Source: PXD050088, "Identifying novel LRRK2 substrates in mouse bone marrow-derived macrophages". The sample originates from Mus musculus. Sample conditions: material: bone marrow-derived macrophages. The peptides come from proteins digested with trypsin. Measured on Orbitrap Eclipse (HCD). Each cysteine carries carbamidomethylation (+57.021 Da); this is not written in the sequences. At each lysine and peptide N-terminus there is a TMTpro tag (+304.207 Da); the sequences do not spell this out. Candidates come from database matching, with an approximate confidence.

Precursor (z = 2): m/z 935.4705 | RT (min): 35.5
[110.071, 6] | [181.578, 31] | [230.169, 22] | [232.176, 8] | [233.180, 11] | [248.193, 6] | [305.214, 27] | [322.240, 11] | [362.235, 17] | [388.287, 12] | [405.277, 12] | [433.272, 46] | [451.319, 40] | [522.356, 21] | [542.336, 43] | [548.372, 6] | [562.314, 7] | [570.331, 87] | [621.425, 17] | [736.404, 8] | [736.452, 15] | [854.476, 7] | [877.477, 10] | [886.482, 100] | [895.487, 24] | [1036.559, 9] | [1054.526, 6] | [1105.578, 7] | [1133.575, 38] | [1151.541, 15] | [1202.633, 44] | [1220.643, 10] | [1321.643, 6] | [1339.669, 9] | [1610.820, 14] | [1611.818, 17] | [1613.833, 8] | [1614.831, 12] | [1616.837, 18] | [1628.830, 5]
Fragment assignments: y1 +K = 451.319, y2 +A = 522.356, y3 +V = 621.425, y4 +D = 736.452, y8 = 1036.559, b1 +G = 362.235, b2 +A = 433.272, b3 +H = 570.331, y9-H3PO4 = 1105.578, y10-H3PO4 = 1202.633, b5-H3PO4 = 736.404, b10-H3PO4 = 1151.541, b12-H3PO4 = 1321.643, a2 = 405.277, a3 = 542.336, prec-H3PO4++ = 886.482, imm H = 110.071, cleaved tag = 305.214
Suggested sequence: GAHPS(+79.97)GGADDVAK
Conf.: confident, 99%
Chemical formula: C64[13C]14H127N18[15N]4O28P
Calculated monoisotopic mass: 1868.9279 Da
Matched intensity: 64%
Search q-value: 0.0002
From protein: Cytoskeleton-associated protein 4 (Ckap4, Q8BMK4)
Protein's organism: Mus musculus
Order not fixed by the main ion series: P4-S5, G6-D9